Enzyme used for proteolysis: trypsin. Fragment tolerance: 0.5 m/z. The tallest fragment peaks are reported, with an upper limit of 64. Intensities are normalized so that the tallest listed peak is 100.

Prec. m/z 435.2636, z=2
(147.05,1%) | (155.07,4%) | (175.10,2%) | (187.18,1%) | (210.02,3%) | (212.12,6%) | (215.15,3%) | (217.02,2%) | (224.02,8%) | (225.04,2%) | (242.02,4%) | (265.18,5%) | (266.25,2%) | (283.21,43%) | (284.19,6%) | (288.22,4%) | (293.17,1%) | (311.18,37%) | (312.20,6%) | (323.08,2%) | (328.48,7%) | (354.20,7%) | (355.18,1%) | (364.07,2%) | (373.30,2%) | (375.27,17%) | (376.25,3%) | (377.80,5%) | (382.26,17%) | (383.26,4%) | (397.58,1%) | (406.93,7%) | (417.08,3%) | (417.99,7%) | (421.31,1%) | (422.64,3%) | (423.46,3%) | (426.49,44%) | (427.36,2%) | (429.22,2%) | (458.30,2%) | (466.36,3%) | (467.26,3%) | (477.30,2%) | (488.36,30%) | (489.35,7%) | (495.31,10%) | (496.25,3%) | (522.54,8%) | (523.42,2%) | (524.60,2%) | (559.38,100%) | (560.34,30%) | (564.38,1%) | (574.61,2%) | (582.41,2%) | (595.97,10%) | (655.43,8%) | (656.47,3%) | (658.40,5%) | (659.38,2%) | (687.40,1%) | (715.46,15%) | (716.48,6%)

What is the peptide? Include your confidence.
GPGVALSLR (99%)

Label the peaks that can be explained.
559.38,y5
426.49,precursor-H2O++
311.18,b4
488.36,y4
560.34,y5 isotope
375.27,y3
382.26,b5
715.46,y7
495.31,b6
354.20,a5
489.35,y4 isotope
212.12,b3
716.48,y7 isotope
658.40,y6
155.07,b2
383.26,b5 isotope
288.22,y2
496.25,b6 isotope
376.25,y3 isotope
659.38,y6 isotope